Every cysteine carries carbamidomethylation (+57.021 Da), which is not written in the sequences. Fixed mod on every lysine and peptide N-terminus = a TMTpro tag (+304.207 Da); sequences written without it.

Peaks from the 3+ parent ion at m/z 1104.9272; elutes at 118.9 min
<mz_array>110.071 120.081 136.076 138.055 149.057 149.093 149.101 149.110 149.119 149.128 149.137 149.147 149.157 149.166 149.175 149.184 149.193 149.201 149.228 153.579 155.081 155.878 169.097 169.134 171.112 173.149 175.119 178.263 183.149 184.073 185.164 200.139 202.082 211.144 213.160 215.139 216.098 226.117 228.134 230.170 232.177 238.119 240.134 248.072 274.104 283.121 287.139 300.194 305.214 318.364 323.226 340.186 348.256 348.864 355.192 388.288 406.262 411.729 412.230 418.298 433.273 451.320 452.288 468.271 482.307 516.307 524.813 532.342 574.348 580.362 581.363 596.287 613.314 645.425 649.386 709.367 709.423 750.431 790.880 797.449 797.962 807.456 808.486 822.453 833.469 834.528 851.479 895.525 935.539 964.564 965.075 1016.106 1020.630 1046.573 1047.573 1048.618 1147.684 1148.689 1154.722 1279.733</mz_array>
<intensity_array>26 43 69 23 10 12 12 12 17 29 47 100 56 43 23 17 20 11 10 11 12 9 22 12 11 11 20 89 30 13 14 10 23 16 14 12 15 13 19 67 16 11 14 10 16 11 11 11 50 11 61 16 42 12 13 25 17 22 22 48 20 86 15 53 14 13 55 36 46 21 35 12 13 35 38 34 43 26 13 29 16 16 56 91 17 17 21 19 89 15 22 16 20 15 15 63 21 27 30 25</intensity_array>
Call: TTSDLLLVMSNLYSLNAGSLTM(ox)SEK
How sure: leaning
Could also be: TTSDLLLVM(ox)SNLYSLNAGSLTMSEK (doubtful)
Taxon: Mus musculus | Measured neutral mass: 3311.760 Da
Assignments, assuming the first: b5 (822.45), b6 (935.54), y1 (451.32), immonium Y (136.08), b7 (1048.62), whole tag (305.21), y3-18 (649.39), b4 (709.37), b8 iso1 (1148.69), y4-64 (750.43), y5-64 (851.48), y2 (580.36), b8 (1147.68), a7 (1020.63), b1 (406.26), y6-64 (964.56)

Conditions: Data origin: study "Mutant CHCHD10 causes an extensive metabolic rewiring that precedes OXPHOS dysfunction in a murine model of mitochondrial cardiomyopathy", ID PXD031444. Origin (species): Mus musculus. Sample details: material: heart. The digesting enzyme was trypsin. For these measurements the instrument was Orbitrap Fusion Lumos and fragmentation was done by HCD.